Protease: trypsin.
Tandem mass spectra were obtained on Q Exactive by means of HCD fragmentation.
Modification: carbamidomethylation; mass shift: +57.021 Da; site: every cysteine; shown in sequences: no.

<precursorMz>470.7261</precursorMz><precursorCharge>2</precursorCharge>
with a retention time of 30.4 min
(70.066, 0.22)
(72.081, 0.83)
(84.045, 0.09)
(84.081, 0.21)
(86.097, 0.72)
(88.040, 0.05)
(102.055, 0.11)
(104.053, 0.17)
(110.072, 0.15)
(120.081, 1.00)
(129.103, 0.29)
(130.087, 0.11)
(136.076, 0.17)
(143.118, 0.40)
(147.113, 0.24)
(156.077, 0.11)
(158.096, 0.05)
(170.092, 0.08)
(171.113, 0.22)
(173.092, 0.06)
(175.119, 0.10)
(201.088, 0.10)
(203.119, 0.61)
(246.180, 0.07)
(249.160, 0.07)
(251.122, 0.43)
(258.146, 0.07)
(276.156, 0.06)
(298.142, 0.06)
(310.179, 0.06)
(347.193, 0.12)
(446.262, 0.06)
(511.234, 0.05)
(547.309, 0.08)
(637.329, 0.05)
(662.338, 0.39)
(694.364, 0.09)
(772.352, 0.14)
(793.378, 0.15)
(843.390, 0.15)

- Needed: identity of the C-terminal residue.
  Lysine, symbol K.

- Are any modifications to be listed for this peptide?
  Negative.

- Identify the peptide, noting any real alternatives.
  * FMDTVAEK (prob. 99%)

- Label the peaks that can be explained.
  - 72.081: immonium V
- 84.045: immonium E-H2O
- 84.081: immonium K-NH3
- 88.040: immonium D
- 102.055: immonium E
- 104.053: immonium M
- 120.081: immonium F
- 129.103: y(1)-H2O
- 130.087: y(1)-NH3
- 143.118: int. VA-CO
- 147.113: y(1)
- 171.113: int. VA
- 173.092: int. AE-CO
- 201.088: int. AE
- 251.122: a(2)
- 258.146: y(2)-H2O
- 276.156: y(2)
- 347.193: y(3)
- 446.262: y(4)
- 547.309: y(5)
- 662.338: y(6)
- 793.378: y(7)

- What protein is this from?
  Clusterin (Clu, Q06890), residues 429 to 436.

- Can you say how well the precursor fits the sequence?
  Calculation gives m/z 470.7259, hence an error of +0.5 ppm.

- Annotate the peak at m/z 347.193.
  The ion at m/z 347.193 is y(3), corresponding to the last 3 residues (AEK), charge 1+.